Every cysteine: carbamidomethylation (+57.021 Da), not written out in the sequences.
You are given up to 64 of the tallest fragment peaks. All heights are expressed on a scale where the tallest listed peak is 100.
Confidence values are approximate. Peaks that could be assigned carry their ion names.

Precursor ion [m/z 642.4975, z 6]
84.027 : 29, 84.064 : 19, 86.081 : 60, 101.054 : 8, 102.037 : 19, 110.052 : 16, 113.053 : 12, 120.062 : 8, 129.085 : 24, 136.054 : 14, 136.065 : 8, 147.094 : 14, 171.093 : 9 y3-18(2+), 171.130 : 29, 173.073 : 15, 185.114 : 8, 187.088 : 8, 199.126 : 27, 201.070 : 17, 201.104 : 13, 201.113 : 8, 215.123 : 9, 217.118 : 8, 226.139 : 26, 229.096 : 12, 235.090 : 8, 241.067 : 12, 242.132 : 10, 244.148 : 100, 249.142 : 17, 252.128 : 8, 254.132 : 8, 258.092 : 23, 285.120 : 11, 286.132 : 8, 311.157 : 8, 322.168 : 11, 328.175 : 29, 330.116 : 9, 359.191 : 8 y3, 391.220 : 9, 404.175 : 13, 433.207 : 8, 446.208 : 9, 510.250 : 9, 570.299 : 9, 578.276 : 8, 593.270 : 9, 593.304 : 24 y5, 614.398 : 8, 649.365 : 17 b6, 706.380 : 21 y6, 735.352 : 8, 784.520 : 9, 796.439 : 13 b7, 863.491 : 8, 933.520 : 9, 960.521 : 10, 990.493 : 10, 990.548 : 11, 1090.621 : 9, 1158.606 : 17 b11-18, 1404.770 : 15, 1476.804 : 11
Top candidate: VVELAHFHGVSVEAELGTVGGQEDDVIAEGVIYADPK
ID confidence: weak

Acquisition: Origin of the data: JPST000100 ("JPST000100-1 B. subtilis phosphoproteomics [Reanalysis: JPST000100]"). The sample was taken from Bacillus subtilis. The sample was digested using trypsin. Instrument for these spectra: TripleTOF 5600.